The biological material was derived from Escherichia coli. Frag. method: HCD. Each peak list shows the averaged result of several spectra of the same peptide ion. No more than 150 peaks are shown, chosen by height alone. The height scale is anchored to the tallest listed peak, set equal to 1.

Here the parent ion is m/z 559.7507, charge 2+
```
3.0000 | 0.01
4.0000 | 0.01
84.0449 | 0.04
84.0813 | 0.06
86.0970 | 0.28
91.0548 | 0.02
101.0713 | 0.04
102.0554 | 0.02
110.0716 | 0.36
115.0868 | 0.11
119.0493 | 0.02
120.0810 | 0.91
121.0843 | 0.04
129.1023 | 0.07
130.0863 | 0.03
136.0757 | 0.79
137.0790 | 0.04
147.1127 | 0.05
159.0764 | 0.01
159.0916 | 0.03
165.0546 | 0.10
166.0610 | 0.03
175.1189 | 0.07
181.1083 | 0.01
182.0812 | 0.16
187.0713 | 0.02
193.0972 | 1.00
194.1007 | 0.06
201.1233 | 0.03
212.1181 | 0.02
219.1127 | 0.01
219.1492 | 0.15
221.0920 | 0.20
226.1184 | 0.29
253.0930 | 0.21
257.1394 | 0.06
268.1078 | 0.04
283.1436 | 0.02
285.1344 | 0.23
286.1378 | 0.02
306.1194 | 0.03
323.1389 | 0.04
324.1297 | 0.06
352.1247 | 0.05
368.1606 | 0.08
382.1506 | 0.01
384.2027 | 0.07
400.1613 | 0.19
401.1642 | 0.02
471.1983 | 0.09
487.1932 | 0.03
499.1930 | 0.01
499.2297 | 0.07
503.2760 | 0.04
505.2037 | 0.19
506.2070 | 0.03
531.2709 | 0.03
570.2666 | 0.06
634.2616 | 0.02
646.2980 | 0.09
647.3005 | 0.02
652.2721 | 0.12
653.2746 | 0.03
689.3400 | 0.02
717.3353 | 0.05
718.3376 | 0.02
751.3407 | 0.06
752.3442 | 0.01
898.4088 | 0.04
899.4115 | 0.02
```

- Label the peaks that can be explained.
  110.0716: imm. H, 120.0810: imm. F, 121.0843: imm. F isotope, 136.0757: imm. Y, 137.0790: imm. Y isotope, 159.0764: internal-DA-CO, 182.0812: y_1+, 187.0713: internal-DA, 193.0972: a_2+, 194.1007: a_2+ isotope, 221.0920: b_2+, 253.0930: internal-HD, 257.1394: internal-FH-CO, 285.1344: internal-FH, 286.1378: internal-FH isotope, 324.1297: internal-HDA, 368.1606: b_3+, 384.2027: internal-VFH, 400.1613: internal-FHD, 401.1642: internal-FHD isotope, 471.1983: internal-FHDA, 487.1932: y_4-H2O+, 499.2297: internal-VFHD, 505.2037: y_4+, 506.2070: y_4+ isotope, 531.2709: internal-FVFH, 634.2616: y_5-H2O+, 652.2721: y_5+, 653.2746: y_5+ isotope, 898.4088: y_7+, 899.4115: y_7+ isotope

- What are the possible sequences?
  GYFVFHDAY (confidence 0.99)